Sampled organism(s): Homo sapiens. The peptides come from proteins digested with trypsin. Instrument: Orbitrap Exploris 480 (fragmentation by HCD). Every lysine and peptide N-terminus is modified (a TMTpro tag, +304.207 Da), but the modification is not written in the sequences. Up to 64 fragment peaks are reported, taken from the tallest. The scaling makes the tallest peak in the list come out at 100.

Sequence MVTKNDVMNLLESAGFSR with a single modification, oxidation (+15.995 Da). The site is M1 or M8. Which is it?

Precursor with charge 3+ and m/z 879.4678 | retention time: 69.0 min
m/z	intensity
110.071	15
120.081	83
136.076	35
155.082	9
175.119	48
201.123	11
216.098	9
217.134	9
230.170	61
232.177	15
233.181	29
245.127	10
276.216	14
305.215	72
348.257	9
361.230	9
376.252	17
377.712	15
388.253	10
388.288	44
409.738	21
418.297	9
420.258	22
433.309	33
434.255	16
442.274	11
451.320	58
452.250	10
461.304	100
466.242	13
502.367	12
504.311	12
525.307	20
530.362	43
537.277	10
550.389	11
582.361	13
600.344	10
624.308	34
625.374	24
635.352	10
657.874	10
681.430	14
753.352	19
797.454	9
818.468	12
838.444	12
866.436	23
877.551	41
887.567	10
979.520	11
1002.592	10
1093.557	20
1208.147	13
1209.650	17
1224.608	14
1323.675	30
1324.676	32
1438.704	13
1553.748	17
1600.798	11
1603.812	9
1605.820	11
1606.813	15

M1 carries the modification: M(ox)VTKNDVMNLLESAGFSR. The site that agrees with y11 at 1224.608, y12 at 1323.675 and y13 at 1438.704 is M1 and not M8.

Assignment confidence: secure, 99%
Peak labels: 120.081 immonium F | 305.215 cleaved tag | 175.119 y1 | 624.308 y6 | 1324.676 y12 isotope | 1323.675 y12 | 866.436 y8 | 1093.557 y10 | 753.352 y7 | 1224.608 y11 | 466.242 y4 | 1438.704 y13 | 979.520 y9 | 452.250 b1 | 245.127 y2-NH3 | 537.277 y5 | 216.098 int(SAG)